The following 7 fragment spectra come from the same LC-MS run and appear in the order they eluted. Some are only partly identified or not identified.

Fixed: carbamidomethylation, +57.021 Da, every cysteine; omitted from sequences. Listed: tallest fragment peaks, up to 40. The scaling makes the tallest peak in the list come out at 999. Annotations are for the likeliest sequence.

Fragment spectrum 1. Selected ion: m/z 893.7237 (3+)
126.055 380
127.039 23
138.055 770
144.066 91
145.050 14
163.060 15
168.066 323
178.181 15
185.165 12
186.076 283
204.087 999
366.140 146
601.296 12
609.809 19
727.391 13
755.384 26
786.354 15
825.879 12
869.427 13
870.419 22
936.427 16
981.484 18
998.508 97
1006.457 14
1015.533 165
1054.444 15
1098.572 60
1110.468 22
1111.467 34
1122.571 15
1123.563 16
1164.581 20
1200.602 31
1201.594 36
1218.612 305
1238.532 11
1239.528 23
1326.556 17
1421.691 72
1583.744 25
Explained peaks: {"oxonium HexNAc fragment": 138.055, "oxonium HexNAc fragment": 144.066, "oxonium HexNAc-2H2O": 168.066, "a2": 185.165, "oxonium HexNAc-H2O": 186.076, "oxonium HexNAc": 204.087, "oxonium HexHexNAc": 366.140, "b5-NH3": 601.296, "Y1(2+)": 609.809, "a6": 727.391, "b6": 755.384, "y6-NH3": 786.354, "b7": 869.427, "Y0": 1015.533, "Y1": 1218.612, "Y2": 1421.691, "Y3": 1583.744}
Call: VIYQNHN(HexNAc5Hex4)K
Confidence: 90%
PTMs: an N-glycan of composition HexNAc5Hex4 on N7
Neutral mass: 2678.149 Da
Residues the ladder does not order: V1-H6

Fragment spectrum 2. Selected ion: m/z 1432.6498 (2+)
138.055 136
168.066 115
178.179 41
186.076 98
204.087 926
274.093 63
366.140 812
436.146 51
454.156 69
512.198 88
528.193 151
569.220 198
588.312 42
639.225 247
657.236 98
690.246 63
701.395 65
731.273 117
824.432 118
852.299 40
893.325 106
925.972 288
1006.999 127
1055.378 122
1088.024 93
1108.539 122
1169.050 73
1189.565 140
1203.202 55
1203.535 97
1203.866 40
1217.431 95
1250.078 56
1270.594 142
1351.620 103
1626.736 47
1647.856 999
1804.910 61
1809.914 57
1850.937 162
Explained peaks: no assignments
Call: none found
Neutral mass: 2863.285 Da

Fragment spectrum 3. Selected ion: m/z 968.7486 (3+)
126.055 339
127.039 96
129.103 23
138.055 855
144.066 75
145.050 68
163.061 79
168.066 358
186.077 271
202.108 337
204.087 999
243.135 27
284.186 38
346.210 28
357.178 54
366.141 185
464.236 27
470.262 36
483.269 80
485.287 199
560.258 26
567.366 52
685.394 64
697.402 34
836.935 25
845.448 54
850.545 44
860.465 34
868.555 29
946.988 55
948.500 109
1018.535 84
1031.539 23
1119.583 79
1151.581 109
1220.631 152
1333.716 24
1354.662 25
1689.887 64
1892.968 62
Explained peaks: no assignments
Call: unknown
Neutral mass: 2903.224 Da

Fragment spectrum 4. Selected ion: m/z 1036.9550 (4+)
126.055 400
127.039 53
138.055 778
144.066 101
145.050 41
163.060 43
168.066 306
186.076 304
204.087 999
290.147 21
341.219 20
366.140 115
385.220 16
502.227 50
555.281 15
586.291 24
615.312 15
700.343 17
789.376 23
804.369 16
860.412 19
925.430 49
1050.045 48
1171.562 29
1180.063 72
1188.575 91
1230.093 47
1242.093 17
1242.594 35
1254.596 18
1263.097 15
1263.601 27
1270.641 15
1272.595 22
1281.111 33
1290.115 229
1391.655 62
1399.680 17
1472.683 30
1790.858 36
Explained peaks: {"oxonium HexNAc fragment": 138.055, "oxonium HexNAc fragment": 144.066, "oxonium HexNAc-2H2O": 168.066, "oxonium HexNAc-H2O": 186.076, "oxonium HexNAc": 204.087, "oxonium HexHexNAc": 366.140, "y3": 385.220, "b4": 555.281, "y5": 586.291, "b12(2+)": 700.343, "Y1(3+)": 860.412, "b8": 925.430, "b10": 1171.562, "b11": 1270.641, "Y1(2+)": 1290.115, "Y2(2+)": 1391.655, "b12": 1399.680, "Y3(2+)": 1472.683, "b15": 1790.858}
Call: HNFRPGTDFVVEYIDSN(HexNAc4Hex5Fuc1)HTK
Confidence: 90%
PTMs: an N-glycan of composition HexNAc4Hex5Fuc1 on N17
Protein match: Neurofascin (Nfasc, Q810U3)
Protein positions: 1031-1050
Neutral mass: 4143.791 Da
Residues the ladder does not order: H1-R4, P5-D8, F9-V10, Y13-D15, S16-N17, H18-K20

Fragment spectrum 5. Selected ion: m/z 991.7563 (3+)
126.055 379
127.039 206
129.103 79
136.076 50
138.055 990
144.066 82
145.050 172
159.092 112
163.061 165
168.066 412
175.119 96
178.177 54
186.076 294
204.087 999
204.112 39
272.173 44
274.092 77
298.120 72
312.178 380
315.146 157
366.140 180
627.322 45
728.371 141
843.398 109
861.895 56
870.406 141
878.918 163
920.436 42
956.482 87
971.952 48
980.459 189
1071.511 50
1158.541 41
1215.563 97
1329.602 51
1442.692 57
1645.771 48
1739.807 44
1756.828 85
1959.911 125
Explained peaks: {"oxonium HexNAc fragment": 138.055, "oxonium HexNAc fragment": 144.066, "immonium W": 159.092, "oxonium HexNAc-2H2O": 168.066, "y1": 175.119, "oxonium HexNAc-H2O": 186.076, "oxonium HexNAc": 204.087, "b2-NH3": 298.120, "y2": 312.178, "b2": 315.146, "oxonium HexHexNAc": 366.140, "y5": 627.322, "y6": 728.371, "y7": 843.398, "Y0(2+)": 878.918, "y8": 956.482, "Y1(2+)": 980.459, "y9": 1071.511, "y10": 1158.541, "y11": 1215.563, "y12": 1329.602, "y13": 1442.692, "Y0": 1756.828, "Y1": 1959.911}
Call: WQLNGSDIDTSLDHR, glycosylated (about 1216 Da of glycan, composition uncertain)
Confidence: 90%
Neutral mass: 2972.247 Da

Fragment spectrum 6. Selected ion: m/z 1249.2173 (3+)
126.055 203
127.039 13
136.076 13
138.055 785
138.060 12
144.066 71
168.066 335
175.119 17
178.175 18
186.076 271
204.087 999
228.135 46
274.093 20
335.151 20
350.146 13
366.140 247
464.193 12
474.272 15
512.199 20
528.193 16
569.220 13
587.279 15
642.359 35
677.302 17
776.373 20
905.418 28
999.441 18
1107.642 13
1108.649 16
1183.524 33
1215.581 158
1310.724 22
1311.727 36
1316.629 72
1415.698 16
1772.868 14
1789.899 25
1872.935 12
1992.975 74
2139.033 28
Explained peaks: {"oxonium HexNAc fragment": 138.055, "oxonium HexNAc fragment": 144.066, "oxonium HexNAc-2H2O": 168.066, "y1": 175.119, "oxonium HexNAc-H2O": 186.076, "oxonium HexNAc": 204.087, "internal-LN": 228.135, "y2": 335.151, "oxonium HexHexNAc": 366.140, "y3": 464.193, "b4": 474.272, "oxonium HexHexNAcFuc": 512.199, "oxonium Hex2HexNAc": 528.193, "y5": 677.302, "y6": 776.373, "y7": 905.418, "y10": 1215.581, "y11": 1316.629, "y12": 1415.698, "Y0": 1789.899, "Y1": 1992.975, "Y1+Fuc": 2139.033}
Call: FLNVTPNVEVNVECR, glycosylated (about 1956 Da of glycan, composition uncertain)
Confidence: 90%
Neutral mass: 3744.630 Da

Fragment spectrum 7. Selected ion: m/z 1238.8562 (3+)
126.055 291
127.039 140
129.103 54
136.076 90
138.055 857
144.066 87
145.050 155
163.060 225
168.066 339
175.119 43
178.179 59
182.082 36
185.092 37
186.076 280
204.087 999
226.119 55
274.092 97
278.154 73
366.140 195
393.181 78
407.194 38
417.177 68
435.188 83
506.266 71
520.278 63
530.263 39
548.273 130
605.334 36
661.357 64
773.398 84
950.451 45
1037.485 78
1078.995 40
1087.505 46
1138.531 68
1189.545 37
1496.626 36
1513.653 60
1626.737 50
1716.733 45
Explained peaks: no assignments
Call: no peptide assigned
Neutral mass: 3713.547 Da

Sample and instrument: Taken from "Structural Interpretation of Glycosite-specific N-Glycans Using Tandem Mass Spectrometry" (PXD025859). Sample conditions: organism: Mus musculus; material: brain; treatment: untreated; extract: MAX glycopeptide enrichment. Digestion protease: trypsin. MS instrument: Orbitrap Fusion Lumos | fragmentation: HCD.